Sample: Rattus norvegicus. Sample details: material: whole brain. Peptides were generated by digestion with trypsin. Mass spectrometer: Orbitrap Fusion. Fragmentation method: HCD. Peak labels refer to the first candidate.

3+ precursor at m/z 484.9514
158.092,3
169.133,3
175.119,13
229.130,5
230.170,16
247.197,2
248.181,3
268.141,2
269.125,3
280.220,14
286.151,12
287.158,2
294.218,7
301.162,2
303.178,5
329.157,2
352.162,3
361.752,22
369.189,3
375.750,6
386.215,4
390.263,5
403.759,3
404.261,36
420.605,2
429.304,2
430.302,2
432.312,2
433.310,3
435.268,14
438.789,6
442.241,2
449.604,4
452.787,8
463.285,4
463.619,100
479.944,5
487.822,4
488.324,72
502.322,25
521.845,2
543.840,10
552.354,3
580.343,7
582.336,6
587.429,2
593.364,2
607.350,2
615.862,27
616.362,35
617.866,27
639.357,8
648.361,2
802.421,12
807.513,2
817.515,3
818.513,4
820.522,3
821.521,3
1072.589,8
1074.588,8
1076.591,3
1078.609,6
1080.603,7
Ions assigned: p-CH4SO^3 (463.619) | b3^2 (404.261) | b5^2 (502.322) | intact tag (230.170) | y1 (175.119) | y7-CH4SO (802.421) | y2-NH3 (286.151) | b4^2 (452.787) | y6-CH4SO (639.357) | b1^2 (294.218) | b2^2 (375.750) | y5-CH4SO (582.336) | y2 (303.178) | y3-CH4SO (386.215) | y1-NH3 (158.092) | b3 (807.513) | b1 (587.429)
Assignment: [TMT6plex]-K[TMT6plex]YGPVM[Oxidation]QR
P(correct): 0.99
Close rivals: none
Modifications: a TMT 6/10/11-plex tag on the N-terminus, a TMT 6/10/11-plex tag on K1 and oxidation on M6 | Error: -0.1 ppm | Explained intensity: 43% | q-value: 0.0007 | Source protein: Nck-associated protein 1 (Nckap1, P55161) | Stretches of unproven order: none